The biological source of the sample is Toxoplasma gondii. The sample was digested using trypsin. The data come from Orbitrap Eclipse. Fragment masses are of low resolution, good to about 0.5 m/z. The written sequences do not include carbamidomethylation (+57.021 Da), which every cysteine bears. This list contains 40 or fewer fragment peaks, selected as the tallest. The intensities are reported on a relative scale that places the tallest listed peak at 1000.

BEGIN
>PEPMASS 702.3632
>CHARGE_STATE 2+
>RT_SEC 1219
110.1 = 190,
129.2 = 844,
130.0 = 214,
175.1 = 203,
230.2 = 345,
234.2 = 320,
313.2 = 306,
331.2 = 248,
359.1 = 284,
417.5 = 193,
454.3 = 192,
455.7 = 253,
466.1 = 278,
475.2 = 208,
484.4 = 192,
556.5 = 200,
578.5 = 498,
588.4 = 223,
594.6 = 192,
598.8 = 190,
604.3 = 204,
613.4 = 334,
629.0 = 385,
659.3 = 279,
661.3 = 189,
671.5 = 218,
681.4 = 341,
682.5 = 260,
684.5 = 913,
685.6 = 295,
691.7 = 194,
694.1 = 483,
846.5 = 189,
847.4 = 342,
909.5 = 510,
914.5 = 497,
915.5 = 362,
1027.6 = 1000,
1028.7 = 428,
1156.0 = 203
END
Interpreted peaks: {"imm(H)": 110.1, "y1-H2O+": 129.2, "y2+": 234.2, "b3-H2O+": 359.1, "y4+": 484.4, "y10++": 578.5, "b5-NH3+": 588.4, "y5+": 613.4, "y11++": 629.0, "b6-NH3+": 659.3, "y8+": 914.5, "y8+ isotope": 915.5, "y9+": 1027.6, "y9+ isotope": 1028.7}
Ranked matches:
  FTKLDADEHLSK (prob. 99%)
Mods: none
Formula: C62H98N16O21
Precursor error: +1.9 ppm
Backbone bonds with an ion: 7 of 11
Protein: Thioredoxin, putative (TGME49_209950, A0A125YN61)
Measured neutral mass: 1402.712 Da